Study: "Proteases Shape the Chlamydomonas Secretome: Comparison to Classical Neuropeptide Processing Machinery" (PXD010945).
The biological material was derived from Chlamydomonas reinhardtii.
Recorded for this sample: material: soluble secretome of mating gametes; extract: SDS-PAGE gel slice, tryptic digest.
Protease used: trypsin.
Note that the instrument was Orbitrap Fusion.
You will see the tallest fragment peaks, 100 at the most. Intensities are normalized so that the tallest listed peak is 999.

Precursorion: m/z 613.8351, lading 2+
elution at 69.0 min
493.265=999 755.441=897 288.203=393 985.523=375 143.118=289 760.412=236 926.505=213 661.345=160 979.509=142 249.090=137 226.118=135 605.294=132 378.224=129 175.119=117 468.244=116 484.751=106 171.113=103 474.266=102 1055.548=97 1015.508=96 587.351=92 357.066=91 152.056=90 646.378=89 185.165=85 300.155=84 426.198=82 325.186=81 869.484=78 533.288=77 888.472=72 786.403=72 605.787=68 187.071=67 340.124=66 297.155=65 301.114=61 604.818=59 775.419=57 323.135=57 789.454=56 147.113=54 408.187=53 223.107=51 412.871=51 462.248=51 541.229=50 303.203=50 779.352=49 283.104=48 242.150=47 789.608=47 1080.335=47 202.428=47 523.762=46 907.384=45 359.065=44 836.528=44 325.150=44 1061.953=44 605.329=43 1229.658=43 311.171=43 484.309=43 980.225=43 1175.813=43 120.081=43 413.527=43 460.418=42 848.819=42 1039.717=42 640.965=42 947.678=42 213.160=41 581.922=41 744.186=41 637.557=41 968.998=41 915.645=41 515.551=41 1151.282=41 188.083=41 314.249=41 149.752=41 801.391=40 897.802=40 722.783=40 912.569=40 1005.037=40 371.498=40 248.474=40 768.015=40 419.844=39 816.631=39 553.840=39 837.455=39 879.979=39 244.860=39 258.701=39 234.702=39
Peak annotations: 175.119 y1 | 242.150 b3 | 325.186 int. PQV | 462.248 y4 | 484.751 y9-NH3++ | 493.265 y9++ | 533.288 y5 | 605.329 precursor-NH3++ | 661.345 y6 | 760.412 y7 | 888.472 y8 | 985.523 y9
Top hit: AGLPQVQAGVMR
Estimated confidence: confident, 99%
Monoisotopic mass: 1225.6601 Da; Precursor error: -3.6 ppm; Matched intensity: 26%; Backbone bonds with an ion: 7 of 11; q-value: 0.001; Taxon: Chlamydomonas reinhardtii; Observed mass: 1225.656 Da; Stretches of unproven order: A1-L3, G9-M11